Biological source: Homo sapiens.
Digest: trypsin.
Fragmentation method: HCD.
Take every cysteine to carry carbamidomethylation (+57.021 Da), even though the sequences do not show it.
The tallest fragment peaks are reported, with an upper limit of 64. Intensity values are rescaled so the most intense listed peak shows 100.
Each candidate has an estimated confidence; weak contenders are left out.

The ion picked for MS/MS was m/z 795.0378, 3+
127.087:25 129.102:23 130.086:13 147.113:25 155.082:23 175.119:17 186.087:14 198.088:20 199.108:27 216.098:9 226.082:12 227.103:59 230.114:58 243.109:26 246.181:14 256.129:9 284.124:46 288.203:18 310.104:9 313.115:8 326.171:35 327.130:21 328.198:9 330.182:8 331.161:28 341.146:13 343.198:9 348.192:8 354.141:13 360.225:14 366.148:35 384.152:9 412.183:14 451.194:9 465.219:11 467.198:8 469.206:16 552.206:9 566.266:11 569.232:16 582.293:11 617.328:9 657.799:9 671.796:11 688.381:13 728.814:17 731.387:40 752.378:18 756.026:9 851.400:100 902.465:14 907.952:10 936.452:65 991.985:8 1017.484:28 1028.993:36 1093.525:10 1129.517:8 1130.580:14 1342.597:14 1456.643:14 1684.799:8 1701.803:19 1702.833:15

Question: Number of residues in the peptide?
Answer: 21 residues.

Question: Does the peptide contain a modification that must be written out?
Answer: Yes, the peptide bears carbamylation on the N-terminus.

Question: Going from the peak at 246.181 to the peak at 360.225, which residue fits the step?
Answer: Gap of 114.044 observed, consistent with residue mass 114.043 for asparagine (N).

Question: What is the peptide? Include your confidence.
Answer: (carb)-GPEGQGLPEVETREDEEQNVK (confidence 99%)

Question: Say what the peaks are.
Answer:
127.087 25 unknown
129.102 23 y1-H2O
130.086 13 y1-NH3
147.113 25 y1
155.082 23 unknown
175.119 17 unknown
186.087 14 unknown
198.088 20 b2
199.108 27 unknown
216.098 9 unknown
226.082 12 unknown
227.103 59 unknown
230.114 58 unknown
243.109 26 GQG internal
246.181 14 y2
256.129 9 unknown
284.124 46 PEG internal
288.203 18 unknown
310.104 9 unknown
313.115 8 unknown
326.171 35 PEV internal
327.130 21 b3
328.198 9 unknown
330.182 8 unknown
331.161 28 unknown
341.146 13 unknown
343.198 9 y3-NH3
348.192 8 unknown
354.141 13 unknown
360.225 14 y3
366.148 35 unknown
384.152 9 b4
412.183 14 PEGQ internal
451.194 9 unknown
465.219 11 unknown
467.198 8 unknown
469.206 16 PEGQG internal
552.206 9 b6-NH3
566.266 11 unknown
569.232 16 b6
582.293 11 PEGQGL internal
617.328 9 y5
657.799 9 unknown
671.796 11 unknown
688.381 13 unknown
728.814 17 unknown
731.387 40 unknown
752.378 18 unknown
756.026 9 unknown
851.400 100 y14²⁺
902.465 14 unknown
907.952 10 unknown
936.452 65 y16²⁺
991.985 8 unknown
1017.484 28 unknown
1028.993 36 y18²⁺
1093.525 10 y19²⁺
1129.517 8 y9-NH3
1130.580 14 unknown
1342.597 14 unknown
1456.643 14 unknown
1684.799 8 unknown
1701.803 19 y14
1702.833 15 unknown

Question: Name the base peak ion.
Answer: It is y14²⁺ at m/z 851.400: the last 14 residues (PEVETREDEEQNVK), charge 2+.